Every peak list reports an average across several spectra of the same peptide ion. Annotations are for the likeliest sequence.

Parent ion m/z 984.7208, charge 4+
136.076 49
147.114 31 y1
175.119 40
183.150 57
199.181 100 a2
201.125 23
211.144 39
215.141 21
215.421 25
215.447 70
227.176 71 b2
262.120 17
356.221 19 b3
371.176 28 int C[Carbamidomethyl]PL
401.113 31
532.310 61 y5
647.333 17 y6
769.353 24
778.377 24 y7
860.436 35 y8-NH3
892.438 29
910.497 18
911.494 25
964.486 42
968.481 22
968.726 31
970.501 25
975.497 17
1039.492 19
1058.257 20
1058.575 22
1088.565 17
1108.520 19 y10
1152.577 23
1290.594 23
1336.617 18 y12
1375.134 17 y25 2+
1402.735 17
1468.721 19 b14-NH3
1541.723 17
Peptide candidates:
  LLEEC[Carbamidomethyl]PLFNAGIGAVFTRDETHELDAC[Carbamidomethyl]VMDGNTLK [0.90]
Taxon: Escherichia coli
Order not shown by the fragments: E4-A10, G11-E23, L24-D25, A26-V28, G31-L34

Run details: The material is from Escherichia coli. Acquired with HCD fragmentation.